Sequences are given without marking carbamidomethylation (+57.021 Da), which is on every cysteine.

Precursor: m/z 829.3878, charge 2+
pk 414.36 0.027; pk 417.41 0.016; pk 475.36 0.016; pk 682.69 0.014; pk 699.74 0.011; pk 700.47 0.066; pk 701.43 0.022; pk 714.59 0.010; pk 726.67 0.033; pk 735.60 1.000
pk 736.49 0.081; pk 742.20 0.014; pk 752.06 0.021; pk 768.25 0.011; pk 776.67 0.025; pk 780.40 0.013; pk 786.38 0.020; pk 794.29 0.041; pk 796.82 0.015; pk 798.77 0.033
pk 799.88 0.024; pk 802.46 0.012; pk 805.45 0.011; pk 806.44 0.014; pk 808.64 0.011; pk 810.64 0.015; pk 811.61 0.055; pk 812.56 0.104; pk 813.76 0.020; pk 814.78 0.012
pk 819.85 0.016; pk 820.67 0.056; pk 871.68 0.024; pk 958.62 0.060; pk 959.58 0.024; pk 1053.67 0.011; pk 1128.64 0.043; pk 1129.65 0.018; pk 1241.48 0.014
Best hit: TSPNEGLSGN(deam)PADLER 80%; TSPN(deam)EGLSGNPADLER 5%; other 15%
The fragments leave the site open.
Protein match: Plasma membrane calcium-transporting ATPase 1 (Atp2b1, G5E829) | Protein positions: 65-80 | Taxon: Mus musculus | Measured neutral mass: 1656.761 Da
Interpreted peaks, assuming the first:
pk 414.36 0.027 unassigned; pk 417.41 0.016 unassigned; pk 475.36 0.016 unassigned; pk 682.69 0.014 unassigned; pk 699.74 0.011 unassigned; pk 700.47 0.066 y(6); pk 701.43 0.022 y(6) iso1; pk 714.59 0.010 unassigned; pk 726.67 0.033 unassigned; pk 735.60 1.000 y(14) 2+
pk 736.49 0.081 unassigned; pk 742.20 0.014 unassigned; pk 752.06 0.021 unassigned; pk 768.25 0.011 unassigned; pk 776.67 0.025 unassigned; pk 780.40 0.013 unassigned; pk 786.38 0.020 b(8); pk 794.29 0.041 unassigned; pk 796.82 0.015 unassigned; pk 798.77 0.033 unassigned
pk 799.88 0.024 unassigned; pk 802.46 0.012 unassigned; pk 805.45 0.011 unassigned; pk 806.44 0.014 unassigned; pk 808.64 0.011 unassigned; pk 810.64 0.015 unassigned; pk 811.61 0.055 unassigned; pk 812.56 0.104 unassigned; pk 813.76 0.020 unassigned; pk 814.78 0.012 unassigned
pk 819.85 0.016 unassigned; pk 820.67 0.056 prec-H2O 2+; pk 871.68 0.024 unassigned; pk 958.62 0.060 b(10); pk 959.58 0.024 unassigned; pk 1053.67 0.011 unassigned; pk 1128.64 0.043 unassigned; pk 1129.65 0.018 unassigned; pk 1241.48 0.014 unassigned

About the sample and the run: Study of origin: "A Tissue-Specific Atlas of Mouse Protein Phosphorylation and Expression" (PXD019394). The sample was taken from Mus musculus. Sample details: run type: fraction series; material: brain; extract: whole proteome, in-gel tryptic digest; fraction: 4. Protein digestion was performed with trypsin. Note that the data were acquired on LTQ Orbitrap with CID fragmentation. Fragments were measured at unit resolution, so match them within 0.5 m/z.